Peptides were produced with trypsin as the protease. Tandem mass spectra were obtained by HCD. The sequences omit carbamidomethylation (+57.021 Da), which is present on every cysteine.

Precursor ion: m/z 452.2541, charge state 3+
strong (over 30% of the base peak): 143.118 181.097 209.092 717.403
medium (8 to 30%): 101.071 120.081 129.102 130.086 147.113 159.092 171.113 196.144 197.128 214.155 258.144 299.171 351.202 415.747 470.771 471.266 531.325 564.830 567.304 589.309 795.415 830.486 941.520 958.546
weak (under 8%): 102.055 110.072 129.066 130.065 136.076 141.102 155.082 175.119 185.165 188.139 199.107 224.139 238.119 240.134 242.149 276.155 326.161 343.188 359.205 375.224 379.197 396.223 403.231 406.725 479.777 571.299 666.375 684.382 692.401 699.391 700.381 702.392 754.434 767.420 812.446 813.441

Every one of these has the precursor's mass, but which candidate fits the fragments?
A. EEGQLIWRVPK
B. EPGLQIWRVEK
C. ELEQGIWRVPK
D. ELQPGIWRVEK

Pick B, EPGLQIWRVEK. Ion types: b and y; matched: 1 for A, 11 for B, 1 for C and 8 for D.

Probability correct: 0.99
Peak identities: [(147.113, "y1"), (276.155, "y2"), (375.224, "y3"), (531.325, "y4"), (717.403, "y5"), (359.205, "y5²⁺"), (830.486, "y6"), (415.747, "y6²⁺"), (958.546, "y7"), (479.777, "y7²⁺"), (564.830, "y9²⁺"), (129.102, "y1-H2O"), (130.086, "y1-NH3"), (258.144, "y2-H2O"), (699.391, "y5-H2O"), (700.381, "y5-NH3"), (941.520, "y7-NH3"), (470.771, "y7-H2O²⁺"), (471.266, "y7-NH3²⁺"), (209.092, "b2-H2O"), (379.197, "b4-H2O"), (102.055, "a1"), (199.107, "a2"), (143.118, "internal GL-CO"), (155.082, "internal PG"), (171.113, "internal GL"), (214.155, "internal LQ-CO"), (242.149, "internal LQ"), (299.171, "internal GLQ"), (343.188, "internal WR"), (396.223, "internal PGLQ"), (571.299, "internal WRVE"), (101.071, "imm Q"), (159.092, "imm W")]